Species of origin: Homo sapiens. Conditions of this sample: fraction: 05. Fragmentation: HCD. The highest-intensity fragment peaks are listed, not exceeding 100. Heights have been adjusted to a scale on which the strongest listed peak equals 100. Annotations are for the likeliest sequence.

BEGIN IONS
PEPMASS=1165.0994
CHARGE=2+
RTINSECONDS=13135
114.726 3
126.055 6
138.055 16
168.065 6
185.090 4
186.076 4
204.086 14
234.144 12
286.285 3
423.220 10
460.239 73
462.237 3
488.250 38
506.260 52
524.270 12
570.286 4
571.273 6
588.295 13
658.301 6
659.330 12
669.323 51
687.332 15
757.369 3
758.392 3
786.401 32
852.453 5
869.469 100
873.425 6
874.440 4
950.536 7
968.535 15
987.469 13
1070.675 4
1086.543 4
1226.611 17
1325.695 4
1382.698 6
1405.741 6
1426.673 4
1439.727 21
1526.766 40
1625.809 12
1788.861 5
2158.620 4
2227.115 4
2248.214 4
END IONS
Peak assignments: y(2) +SK = 234.144 | y(4) +PE = 460.239 | y(5) +Q = 588.295 | y(6) +A = 659.330 | y(8) +PL = 869.469 | y(9) +V = 968.535 | y(11) +EE = 1226.611 | y(12) +V = 1325.695 | y(13) +G = 1382.698 | y(14) +G = 1439.727 | y(15) +S = 1526.766 | y(16) +V = 1625.809 | y(17) +Y = 1788.861 | y(5)-H2O = 570.286 | y(5)-NH3 = 571.273 | y(8)-NH3 = 852.453 | y(9)-H2O = 950.536 | b(4)-NH3 = 423.220 | b(5)-NH3 = 524.270 | b(6)-NH3 = 687.332 | b(7)-NH3 = 786.401 | b(8)-NH3 = 873.425 | b(10)-NH3 = 987.469 | b(11)-NH3 = 1086.543
Top candidate: QPLTTYVSGGVEEVPLAQPESK - secure
PTMs: none
Chemical formula: C103H165N25O36
Monoisotopic mass: 2328.1849 Da
Precursor error: -0.3 ppm
Backbone bonds with an ion: 13 of 21
Source protein: Collagen alpha-3(VI) chain (COL6A3, P12111)
Species: Homo sapiens